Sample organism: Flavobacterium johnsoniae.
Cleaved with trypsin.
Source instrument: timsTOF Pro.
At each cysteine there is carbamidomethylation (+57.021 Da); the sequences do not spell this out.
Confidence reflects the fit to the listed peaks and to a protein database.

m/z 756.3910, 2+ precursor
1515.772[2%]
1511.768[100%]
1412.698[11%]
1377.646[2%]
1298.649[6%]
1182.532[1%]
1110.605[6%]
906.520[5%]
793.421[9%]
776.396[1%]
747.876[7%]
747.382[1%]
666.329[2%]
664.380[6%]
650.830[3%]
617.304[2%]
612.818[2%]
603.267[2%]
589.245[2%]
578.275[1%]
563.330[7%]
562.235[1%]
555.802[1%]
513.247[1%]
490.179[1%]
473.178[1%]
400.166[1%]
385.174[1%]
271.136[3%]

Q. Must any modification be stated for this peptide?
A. Modifications to report: none.

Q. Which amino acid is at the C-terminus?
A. K, lysine.

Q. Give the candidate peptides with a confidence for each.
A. VNGMGFIETPYRK
Posterior probability: 0.99
Competing matches: nothing close

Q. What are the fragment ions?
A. y4 (563.330) | y5 +T (664.380) | y6 +E (793.421) | y7 +I (906.520) | y9 +GF (1110.605) | y9²⁺ (555.802) | y11 +GM (1298.649) | y12 +N (1412.698) | b3 +VNG (271.136) | y6-NH3 (776.396) | y10-NH3²⁺ (612.818) | b6-NH3 (589.245) | parent-H2O²⁺ (747.382) | parent-NH3²⁺ (747.876) | parent (1511.768)

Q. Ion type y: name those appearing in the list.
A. y4, y5, y6, y7, y9, y11 and y12.

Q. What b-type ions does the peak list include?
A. b3.

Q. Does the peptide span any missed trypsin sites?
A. Yes, 1: after R12.

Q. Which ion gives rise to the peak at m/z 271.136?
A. m/z 271.136 is due to b3, that is, the first 3 residues (VNG), charge 1+.